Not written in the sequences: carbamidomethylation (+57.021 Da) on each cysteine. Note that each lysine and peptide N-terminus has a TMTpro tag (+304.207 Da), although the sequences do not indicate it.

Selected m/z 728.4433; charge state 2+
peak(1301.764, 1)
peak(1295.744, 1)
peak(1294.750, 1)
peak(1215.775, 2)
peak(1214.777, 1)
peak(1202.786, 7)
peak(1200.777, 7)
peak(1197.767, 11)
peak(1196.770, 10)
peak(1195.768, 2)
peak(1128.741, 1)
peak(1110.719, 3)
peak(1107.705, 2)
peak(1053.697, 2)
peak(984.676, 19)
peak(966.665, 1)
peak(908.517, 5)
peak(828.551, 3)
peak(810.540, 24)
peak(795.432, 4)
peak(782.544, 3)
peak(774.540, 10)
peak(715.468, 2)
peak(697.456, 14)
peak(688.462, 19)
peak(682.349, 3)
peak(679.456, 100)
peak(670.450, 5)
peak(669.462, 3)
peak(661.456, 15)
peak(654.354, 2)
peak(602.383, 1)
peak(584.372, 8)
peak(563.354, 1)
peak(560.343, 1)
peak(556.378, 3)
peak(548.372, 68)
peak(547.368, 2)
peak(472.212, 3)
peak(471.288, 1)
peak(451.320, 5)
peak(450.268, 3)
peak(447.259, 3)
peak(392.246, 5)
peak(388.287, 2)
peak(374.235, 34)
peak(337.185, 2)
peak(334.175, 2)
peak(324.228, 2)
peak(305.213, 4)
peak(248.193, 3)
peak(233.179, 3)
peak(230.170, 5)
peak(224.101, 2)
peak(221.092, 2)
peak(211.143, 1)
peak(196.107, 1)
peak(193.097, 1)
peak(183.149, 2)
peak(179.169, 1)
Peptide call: S[Phospho]PILLPK - confident
Error: -2.6 ppm | Matched intensity: 64% | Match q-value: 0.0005 | Source protein: Protein bicaudal D homolog 2 (BICD2, Q8TD16) | Taxon: Homo sapiens | Observed mass: 1454.872 Da
Marked peaks: 451.320 y1 | 548.372 y2 | 661.456 y3 | 774.540 y4 | 984.676 y6 | 472.212 b1 | 682.349 b3 | 795.432 b4 | 908.517 b5 | 471.288 b2-H3PO4 | 584.372 b3-H3PO4 | 697.456 b4-H3PO4 | 810.540 b5-H3PO4 | 654.354 a3 | 679.456 p-H3PO4(2+) | 183.149 int. PI-CO | 211.143 int. PI | 324.228 int. PIL | 305.213 intact tag

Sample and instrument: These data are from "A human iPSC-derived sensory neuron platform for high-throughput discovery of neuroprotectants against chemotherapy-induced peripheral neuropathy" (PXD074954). Species sampled: Homo sapiens. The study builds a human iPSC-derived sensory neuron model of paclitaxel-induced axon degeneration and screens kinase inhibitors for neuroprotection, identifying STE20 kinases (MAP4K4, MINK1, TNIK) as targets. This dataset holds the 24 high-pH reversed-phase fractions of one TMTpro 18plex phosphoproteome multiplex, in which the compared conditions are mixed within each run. Conditions of this sample: run type: fraction series; extract: Fe-NTA phosphopeptide enrichment; fraction: 23. Digested with trypsin. Mass spectrometer Orbitrap Ascend, fragmentation HCD.